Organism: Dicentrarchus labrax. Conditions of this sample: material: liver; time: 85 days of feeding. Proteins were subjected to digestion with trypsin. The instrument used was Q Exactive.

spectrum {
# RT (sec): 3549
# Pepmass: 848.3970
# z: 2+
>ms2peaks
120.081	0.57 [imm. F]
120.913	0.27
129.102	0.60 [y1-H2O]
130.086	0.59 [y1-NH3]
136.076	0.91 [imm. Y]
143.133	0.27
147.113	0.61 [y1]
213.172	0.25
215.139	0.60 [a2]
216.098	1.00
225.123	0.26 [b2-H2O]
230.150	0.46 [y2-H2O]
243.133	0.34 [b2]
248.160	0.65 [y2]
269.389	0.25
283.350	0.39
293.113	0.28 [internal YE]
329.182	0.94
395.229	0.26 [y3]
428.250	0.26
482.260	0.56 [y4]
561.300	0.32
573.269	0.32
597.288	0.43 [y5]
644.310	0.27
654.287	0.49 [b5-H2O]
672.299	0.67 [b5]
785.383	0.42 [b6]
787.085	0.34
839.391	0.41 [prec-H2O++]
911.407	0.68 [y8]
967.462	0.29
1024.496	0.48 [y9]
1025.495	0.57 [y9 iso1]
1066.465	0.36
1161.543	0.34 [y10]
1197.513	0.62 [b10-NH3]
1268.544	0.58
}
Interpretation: ELYEHIQADDSFTK (99%)
Modified residues: none
Chemical formula: C75H110N18O27
Mass error: +0.4 ppm
Matched intensity: 66%
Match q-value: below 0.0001
Source protein: Terpene cyclase/mutase family member (lss, A0A8C4I6W1)
Measured neutral mass: 1694.779 Da